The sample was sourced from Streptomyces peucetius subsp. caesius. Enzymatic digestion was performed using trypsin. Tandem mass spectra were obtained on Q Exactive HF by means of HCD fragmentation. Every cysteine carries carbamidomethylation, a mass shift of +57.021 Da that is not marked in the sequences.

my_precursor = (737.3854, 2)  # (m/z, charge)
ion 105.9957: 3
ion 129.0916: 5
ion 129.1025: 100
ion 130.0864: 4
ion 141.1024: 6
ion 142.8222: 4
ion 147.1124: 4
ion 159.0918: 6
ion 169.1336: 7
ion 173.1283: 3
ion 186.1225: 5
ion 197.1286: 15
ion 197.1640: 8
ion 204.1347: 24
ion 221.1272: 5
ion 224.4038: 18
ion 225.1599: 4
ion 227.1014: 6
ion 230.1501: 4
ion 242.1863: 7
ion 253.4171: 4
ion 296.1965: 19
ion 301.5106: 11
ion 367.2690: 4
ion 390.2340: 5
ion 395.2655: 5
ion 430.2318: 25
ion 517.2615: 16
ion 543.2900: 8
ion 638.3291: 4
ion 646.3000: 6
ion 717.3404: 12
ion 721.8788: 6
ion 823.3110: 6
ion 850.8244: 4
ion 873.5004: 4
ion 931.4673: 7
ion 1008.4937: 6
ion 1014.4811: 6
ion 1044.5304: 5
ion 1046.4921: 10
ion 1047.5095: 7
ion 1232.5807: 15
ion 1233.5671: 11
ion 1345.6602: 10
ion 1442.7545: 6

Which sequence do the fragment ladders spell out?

Converting the precursor at m/z 737.3854 (2+) to neutral mass gives 1472.756 Da.

y series, reading in from the C-terminus, initial value water plus a proton (19.018):
y1 147.1124: +128.0946 = K
y2 204.1347: +57.0223 = G
y4 430.2318: +226.0971 = a gap that may be E + P (this step gives no order)
y5 517.2615: +87.0297 = S
y6 646.3000: +129.0385 = E
y7 717.3404: +71.0404 = A
y9 931.4673: +214.1269 = a gap that may be L/I + T (this step gives no order)
y10 1046.4921: +115.0248 = D
y11 1232.5807: +186.0886 = W
y12 1345.6602: +113.0795 = L/I
How far from the last y ion to MH+? 128.10 = K

b series | from N-terminus | start H+ (1.007):
b2 242.1863: +241.1790 = a gap that may be K + L/I (this step gives no order)
b4 543.2900: +301.1037 = a gap that may be D + W (this step gives no order)
b(n) 1044.5304: +501.2404 = an open gap

So far the sequence reads KLWD{214.1269}AES{226.0971}GK, with masses in place of the unread parts. I and L are not distinguished.

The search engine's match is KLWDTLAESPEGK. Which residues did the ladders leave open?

Gap 214.1269 -> TL (214.132)
Gap 226.0971 -> PE (226.095)
Whole peptide: calculated 1472.751 Da, measured 1472.756.

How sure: 0.99
Explained peaks: 129.1025 = y1-18, 130.0864 = y1-17, 147.1124 = y1, 159.0918 = immonium W, 186.1225 = y2-18, 204.1347 = y2, 225.1599 = b2-17, 242.1863 = b2, 430.2318 = y4, 517.2615 = y5, 543.2900 = b4, 646.3000 = y6, 717.3404 = y7, 931.4673 = y9, 1044.5304 = b9, 1046.4921 = y10, 1232.5807 = y11, 1345.6602 = y12